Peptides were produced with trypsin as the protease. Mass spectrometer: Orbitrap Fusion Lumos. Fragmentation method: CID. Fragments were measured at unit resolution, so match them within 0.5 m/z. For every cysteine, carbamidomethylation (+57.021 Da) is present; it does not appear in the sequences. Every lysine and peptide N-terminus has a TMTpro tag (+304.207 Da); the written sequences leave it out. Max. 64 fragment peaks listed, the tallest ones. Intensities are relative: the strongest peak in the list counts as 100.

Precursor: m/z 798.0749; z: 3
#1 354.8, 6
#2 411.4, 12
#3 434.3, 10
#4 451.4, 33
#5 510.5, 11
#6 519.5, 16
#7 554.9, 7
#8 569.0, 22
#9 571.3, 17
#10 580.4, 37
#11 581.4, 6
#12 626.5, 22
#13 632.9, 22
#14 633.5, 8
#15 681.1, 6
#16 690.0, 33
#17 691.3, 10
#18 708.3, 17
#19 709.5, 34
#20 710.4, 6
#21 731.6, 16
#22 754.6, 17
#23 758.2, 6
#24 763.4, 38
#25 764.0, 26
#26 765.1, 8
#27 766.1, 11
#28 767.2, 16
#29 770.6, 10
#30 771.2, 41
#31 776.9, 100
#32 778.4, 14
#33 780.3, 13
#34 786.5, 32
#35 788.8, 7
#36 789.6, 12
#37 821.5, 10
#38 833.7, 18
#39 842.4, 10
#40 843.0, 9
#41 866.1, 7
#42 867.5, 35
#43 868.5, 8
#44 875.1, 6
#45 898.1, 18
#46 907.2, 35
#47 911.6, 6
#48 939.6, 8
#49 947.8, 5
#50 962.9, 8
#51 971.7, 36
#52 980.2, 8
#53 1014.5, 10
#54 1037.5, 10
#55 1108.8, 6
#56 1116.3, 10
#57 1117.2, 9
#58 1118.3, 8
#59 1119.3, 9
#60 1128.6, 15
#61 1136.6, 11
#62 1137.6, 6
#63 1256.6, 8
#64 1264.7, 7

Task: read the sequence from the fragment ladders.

The 3+ precursor at m/z 798.0749 corresponds to a neutral mass of 2391.203 Da.

From the C-terminus, the y series, with water plus one proton (19.018) as its origin:
y1 451.4: +432.4 = K(+304.21)
y2 580.4: +129.0 = E
y3 709.5: +129.1 = E
y5 867.5: +158.0 = a gap, perhaps A + S, or G + T
y6 1014.5: +147.0 = a mass that would fit F, or M(+15.99)
y7 1128.6: +114.1 = N
y8 1256.6: +128.0 = Q
Last y ion to whole peptide (MH+): 1135.6 = an unresolved gap

The b series goes from the N-terminus, and its starting value is a proton (1.007):
b2 571.3: +570.3 = a gap, perhaps E + H, after taking off the terminal +304.21
b3 708.3: +137.0 = H
b4 821.5: +113.2 = L/I
b6 1037.5: +216.0 = a gap, perhaps D + T, or E + S
b7 1136.6: +99.1 = V
b8 1264.7: +128.1 = Q

Reading, N- to C-terminus: [570.3]HL[216.0]VQN[147.0][158.0]EEK (unresolved stretches are given as masses). Read L as L or I.

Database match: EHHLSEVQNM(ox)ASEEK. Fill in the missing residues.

570.3 = (tmtpro)-EH (calculated 570.309)
216.0 = SE (calculated 216.075)
147.0 = M(ox) (calculated 147.035)
158.0 = AS (calculated 158.069)
The peptide's calculated mass is 2391.199 Da.

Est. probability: 0.99
Ion assignments: [(354.8, "b3²⁺"), (411.4, "b4²⁺"), (451.4, "y1"), (519.5, "b6²⁺"), (569.0, "b7²⁺"), (571.3, "b2"), (580.4, "y2"), (581.4, "y2 iso1"), (632.9, "b8²⁺"), (681.1, "b9-H2O²⁺"), (690.0, "b9²⁺"), (708.3, "b3"), (709.5, "y3"), (710.4, "y3 iso1"), (754.6, "b10-H2O²⁺"), (763.4, "b10²⁺"), (786.5, "y11²⁺"), (821.5, "b4"), (842.4, "b12²⁺"), (843.0, "y12²⁺"), (867.5, "y5"), (868.5, "y5 iso1"), (898.1, "b13-H2O²⁺"), (907.2, "b13²⁺"), (911.6, "y13²⁺"), (971.7, "b14²⁺"), (980.2, "y14²⁺"), (1014.5, "y6"), (1037.5, "b6"), (1128.6, "y7"), (1136.6, "b7"), (1137.6, "b7 iso1"), (1256.6, "y8"), (1264.7, "b8")]